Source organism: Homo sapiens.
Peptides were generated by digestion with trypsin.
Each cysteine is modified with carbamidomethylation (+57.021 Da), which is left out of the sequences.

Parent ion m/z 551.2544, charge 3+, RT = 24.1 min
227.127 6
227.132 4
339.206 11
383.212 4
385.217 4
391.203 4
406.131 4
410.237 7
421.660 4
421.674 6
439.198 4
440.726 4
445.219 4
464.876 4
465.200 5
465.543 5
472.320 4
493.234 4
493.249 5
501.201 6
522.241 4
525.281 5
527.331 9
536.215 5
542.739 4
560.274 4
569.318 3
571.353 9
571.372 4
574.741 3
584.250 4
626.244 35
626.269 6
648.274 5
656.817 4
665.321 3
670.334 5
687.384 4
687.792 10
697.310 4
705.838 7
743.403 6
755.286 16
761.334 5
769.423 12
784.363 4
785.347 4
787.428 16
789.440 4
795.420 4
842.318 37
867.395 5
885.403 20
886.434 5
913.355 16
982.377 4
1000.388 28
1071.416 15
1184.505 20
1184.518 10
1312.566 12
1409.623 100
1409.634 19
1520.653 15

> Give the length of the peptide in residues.
The peptide is 14 residues long.

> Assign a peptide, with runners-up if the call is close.
- LEPQIASASEY[Phospho]AHR (prob. 99%)

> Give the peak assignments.
1409.623 = y12 | 842.318 = y6 | 626.244 = y4 | 1000.388 = y8 | 1184.505 = y10 | 913.355 = y7 | 755.286 = y5 | 1520.653 = y13-H2O | 1071.416 = y9 | 1312.566 = y11 | 410.237 = internal-PQIA | 536.215 = y9 2+ | 648.274 = y11-NH3 2+ | 421.660 = y6 2+ | 982.377 = y8-H2O | 584.250 = y10-NH3 2+ | 383.212 = y3